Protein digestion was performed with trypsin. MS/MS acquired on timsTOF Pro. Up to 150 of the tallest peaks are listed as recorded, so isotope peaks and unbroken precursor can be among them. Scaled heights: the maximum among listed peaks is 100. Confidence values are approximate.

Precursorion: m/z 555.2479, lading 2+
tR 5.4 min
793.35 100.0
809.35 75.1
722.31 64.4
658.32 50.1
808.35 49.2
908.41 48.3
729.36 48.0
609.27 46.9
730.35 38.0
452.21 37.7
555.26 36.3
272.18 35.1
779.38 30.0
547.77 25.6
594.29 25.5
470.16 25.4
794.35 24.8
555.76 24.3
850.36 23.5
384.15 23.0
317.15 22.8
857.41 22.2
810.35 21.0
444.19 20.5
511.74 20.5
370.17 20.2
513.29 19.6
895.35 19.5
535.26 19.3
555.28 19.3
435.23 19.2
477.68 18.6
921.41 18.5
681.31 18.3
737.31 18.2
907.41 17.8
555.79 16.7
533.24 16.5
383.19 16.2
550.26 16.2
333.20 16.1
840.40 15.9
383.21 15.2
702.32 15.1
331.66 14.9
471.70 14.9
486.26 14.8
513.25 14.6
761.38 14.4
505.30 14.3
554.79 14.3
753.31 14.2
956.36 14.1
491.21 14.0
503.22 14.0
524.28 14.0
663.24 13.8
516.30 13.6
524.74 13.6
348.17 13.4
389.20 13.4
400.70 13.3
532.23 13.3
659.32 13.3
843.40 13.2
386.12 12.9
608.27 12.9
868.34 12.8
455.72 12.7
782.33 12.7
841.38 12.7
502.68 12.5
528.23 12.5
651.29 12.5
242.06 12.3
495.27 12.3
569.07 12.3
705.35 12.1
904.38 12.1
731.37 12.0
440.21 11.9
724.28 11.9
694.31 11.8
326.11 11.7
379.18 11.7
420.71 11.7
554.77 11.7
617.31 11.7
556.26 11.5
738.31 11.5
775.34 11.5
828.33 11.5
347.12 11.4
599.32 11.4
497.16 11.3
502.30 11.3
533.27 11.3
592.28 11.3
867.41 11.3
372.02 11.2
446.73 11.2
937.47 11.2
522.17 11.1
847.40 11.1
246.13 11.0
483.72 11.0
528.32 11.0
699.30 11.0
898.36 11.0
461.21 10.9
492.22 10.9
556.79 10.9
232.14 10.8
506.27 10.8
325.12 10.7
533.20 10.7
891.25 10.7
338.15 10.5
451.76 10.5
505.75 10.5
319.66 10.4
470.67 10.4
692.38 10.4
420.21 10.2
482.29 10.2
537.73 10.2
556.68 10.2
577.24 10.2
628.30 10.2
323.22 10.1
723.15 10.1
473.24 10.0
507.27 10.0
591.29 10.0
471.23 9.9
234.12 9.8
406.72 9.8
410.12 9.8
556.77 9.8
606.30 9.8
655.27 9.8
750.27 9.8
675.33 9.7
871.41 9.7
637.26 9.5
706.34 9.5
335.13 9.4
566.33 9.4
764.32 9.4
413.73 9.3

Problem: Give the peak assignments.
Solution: y3 at 435.23, y4 at 550.26, y6 at 722.31, y7 at 793.35, y8 at 921.41, y8^2 at 461.21, y9^2 at 511.74, b3 at 317.15, y4-64 at 486.26, y4-17 at 533.24, y6-64 at 658.32, y7-64 at 729.36, y7-18 at 775.34, y8-64 at 857.41, y8-17 at 904.38, y8-18^2 at 452.21, y9-17^2 at 503.22, b4-18 at 370.17, y6-64 13C at 659.32, y7-64 13C at 730.35, y7 13C at 794.35

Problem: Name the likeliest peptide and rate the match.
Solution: STQAGDDLM[Oxidation]R (confidence 0.99)

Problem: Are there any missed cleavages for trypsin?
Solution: Missed sites: 0.

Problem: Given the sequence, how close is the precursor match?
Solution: The error is -0.6 ppm, given a calculated m/z of 555.2482.